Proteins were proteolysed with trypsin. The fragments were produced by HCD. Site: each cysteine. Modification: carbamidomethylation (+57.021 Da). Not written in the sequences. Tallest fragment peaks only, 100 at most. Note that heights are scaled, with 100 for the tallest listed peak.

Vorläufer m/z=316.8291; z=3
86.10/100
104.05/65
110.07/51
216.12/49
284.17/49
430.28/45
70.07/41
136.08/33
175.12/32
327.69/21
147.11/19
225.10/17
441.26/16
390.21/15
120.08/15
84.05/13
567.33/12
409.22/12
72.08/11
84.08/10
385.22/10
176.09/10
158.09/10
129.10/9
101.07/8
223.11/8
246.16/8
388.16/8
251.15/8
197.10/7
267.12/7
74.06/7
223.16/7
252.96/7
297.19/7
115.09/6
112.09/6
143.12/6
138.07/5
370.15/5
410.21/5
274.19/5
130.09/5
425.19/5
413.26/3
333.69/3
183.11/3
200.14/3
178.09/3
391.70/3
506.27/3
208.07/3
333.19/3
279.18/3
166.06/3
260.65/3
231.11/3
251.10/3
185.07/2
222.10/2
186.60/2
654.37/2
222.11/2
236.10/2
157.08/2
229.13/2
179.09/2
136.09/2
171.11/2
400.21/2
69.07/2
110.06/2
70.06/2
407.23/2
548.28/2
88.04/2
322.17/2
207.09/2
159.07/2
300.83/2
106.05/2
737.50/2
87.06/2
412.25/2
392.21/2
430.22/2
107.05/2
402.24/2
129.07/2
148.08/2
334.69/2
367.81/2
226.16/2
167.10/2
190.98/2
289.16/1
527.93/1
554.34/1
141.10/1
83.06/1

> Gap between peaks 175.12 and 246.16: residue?
The spacing of 71.04 matches alanine (A), whose residue mass is 71.04.

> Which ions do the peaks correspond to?
175.12 (y1 +R); 246.16 (y2 +A); 430.28 (y4 +IA); 567.33 (y5 +H); 284.17 (y5^2); 654.37 (y6 +S); 327.69 (y6^2); 409.22 (y7^2 +Y); 158.09 (y1-NH3); 229.13 (y2-NH3); 400.21 (y7-H2O^2); 251.10 (b4-H2O^2); 267.12 (a2); 197.10 (SH-CO internal); 207.09 (SH-H2O internal); 223.16 (HI-CO internal); 225.10 (SH internal); 251.15 (HI internal); 370.15 (YSH-H2O internal); 388.16 (YSH internal); 86.10 (imm(L/I)); 104.05 (imm(M)); 110.07 (imm(H)); 112.09 (imm(R-NH3)); 136.08 (imm(Y))

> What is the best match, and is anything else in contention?
1) MYSHIAAR (confidence 0.99)

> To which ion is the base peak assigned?
It is imm(L/I) at m/z 86.10: the immonium ion of leucine or isoleucine.

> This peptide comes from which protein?
Unhealthy ribosome biogenesis protein 2 homolog (URB2, Q14146), residues 1431 to 1438.